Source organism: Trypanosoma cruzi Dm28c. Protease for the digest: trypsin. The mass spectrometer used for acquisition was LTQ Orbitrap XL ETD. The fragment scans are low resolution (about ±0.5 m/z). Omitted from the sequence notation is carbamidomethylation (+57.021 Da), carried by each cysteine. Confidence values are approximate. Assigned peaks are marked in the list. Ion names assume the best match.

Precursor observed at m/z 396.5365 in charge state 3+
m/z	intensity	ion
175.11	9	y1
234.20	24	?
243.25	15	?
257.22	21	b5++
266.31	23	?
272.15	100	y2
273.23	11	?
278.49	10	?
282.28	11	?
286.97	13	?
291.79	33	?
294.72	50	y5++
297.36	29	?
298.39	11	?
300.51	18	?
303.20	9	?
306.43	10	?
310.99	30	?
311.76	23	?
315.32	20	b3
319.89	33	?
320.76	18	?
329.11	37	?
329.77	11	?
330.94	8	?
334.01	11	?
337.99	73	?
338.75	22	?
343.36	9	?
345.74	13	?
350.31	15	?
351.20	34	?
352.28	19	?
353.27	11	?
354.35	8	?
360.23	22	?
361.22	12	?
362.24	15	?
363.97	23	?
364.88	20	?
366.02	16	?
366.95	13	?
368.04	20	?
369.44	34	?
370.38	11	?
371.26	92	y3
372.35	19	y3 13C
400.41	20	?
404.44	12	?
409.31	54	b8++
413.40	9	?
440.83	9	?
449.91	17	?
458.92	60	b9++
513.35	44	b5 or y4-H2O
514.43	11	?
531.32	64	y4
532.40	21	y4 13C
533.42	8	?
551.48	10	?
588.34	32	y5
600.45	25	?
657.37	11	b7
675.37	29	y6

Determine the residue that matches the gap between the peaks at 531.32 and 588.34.
The spacing comes out at 57.02. That corresponds to glycine (G), residue mass 57.02.

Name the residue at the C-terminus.
Residue: arginine (R).

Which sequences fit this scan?
GRTPTSGCVPR
Probability: 99%

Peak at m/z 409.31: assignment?
The signal at m/z 409.31 corresponds to b8++, namely the first 8 residues (GRTPTSGC), charge 2+.